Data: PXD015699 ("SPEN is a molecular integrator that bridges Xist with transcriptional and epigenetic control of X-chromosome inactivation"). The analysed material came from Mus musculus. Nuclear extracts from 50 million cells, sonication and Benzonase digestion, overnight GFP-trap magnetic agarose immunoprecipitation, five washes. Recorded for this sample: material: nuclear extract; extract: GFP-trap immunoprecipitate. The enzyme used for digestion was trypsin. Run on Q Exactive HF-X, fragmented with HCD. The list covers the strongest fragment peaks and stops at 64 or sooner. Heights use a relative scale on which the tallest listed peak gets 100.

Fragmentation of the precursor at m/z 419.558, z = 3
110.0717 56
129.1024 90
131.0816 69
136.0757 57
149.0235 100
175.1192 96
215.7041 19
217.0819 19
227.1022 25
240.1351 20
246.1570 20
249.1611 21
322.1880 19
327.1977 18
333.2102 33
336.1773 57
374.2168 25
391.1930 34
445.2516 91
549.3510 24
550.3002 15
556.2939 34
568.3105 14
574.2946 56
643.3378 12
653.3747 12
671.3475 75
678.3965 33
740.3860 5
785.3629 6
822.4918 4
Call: EKQLSPEAQAR (very strong)
Chemical formula: C52H89N17O19
Matched intensity: 41%
Bonds covered: 6 of 10
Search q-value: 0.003
From protein: PHD finger protein 14 (Phf14, Q9D4H9)
Measured neutral mass: 1255.652 Da
Peak assignments:
110.0717 56 ?
129.1024 90 ?
131.0816 69 ?
136.0757 57 ?
149.0235 100 ?
175.1192 96 y1
215.7041 19 ?
217.0819 19 ?
227.1022 25 internal-PE
240.1351 20 b2-H2O
246.1570 20 y2
249.1611 21 ?
322.1880 19 ?
327.1977 18 ?
333.2102 33 ?
336.1773 57 y6++
374.2168 25 y3
391.1930 34 ?
445.2516 91 y4
549.3510 24 ?
550.3002 15 ?
556.2939 34 ?
568.3105 14 b5-H2O
574.2946 56 y5
643.3378 12 ?
653.3747 12 ?
671.3475 75 y6
678.3965 33 ?
740.3860 5 ?
785.3629 6 ?
822.4918 4 ?